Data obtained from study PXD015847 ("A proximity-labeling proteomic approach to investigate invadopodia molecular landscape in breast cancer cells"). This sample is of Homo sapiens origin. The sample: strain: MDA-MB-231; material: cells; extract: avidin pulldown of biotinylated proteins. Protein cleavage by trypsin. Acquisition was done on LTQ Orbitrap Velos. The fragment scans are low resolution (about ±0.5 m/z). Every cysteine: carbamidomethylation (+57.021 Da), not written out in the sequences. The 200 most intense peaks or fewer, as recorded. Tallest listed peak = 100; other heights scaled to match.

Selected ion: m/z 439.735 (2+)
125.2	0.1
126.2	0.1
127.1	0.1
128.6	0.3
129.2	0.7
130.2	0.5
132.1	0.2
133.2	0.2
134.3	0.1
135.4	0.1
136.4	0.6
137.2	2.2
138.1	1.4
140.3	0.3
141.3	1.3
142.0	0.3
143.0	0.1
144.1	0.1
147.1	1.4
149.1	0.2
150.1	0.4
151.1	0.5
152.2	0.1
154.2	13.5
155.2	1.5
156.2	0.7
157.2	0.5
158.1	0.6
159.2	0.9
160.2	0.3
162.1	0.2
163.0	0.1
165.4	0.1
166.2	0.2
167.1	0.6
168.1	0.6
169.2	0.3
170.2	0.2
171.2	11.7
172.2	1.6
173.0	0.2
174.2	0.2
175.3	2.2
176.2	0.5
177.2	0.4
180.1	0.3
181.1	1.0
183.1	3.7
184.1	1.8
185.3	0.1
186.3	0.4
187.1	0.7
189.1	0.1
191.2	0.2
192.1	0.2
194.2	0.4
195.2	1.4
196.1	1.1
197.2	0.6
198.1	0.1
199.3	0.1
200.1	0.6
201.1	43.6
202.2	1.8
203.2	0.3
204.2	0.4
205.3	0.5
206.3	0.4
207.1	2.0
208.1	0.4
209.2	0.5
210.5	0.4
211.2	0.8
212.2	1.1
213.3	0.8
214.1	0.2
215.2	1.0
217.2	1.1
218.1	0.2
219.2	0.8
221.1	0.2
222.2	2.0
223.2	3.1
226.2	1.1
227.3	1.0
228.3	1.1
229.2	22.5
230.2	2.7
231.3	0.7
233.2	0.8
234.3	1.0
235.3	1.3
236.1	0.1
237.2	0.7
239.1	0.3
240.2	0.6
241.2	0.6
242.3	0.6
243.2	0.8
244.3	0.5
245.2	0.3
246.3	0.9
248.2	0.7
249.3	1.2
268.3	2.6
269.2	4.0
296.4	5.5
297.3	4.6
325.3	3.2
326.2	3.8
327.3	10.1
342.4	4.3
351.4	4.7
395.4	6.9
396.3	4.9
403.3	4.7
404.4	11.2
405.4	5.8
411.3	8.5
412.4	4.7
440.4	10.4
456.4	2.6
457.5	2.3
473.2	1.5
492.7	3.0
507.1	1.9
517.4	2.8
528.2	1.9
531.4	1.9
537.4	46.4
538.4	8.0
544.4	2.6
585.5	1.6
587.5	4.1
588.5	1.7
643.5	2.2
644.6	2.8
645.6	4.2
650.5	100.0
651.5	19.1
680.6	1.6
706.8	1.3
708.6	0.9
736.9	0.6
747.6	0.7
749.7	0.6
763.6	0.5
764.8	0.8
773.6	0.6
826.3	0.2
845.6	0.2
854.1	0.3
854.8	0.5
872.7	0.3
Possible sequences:
* DLLDAGFK (prob. 95%)
Modified residues: none
Calculated monoisotopic mass: 877.4545 Da
Cleavages seen: 3 of 7
Identified fragments:
201.1: a(2)
229.2: b(2)
269.2: y(5)²⁺
342.4: b(3)
351.4: y(3)
404.4: y(4)-H2O
537.4: y(5)
538.4: y(5) M+1
650.5: y(6)
651.5: y(6) M+1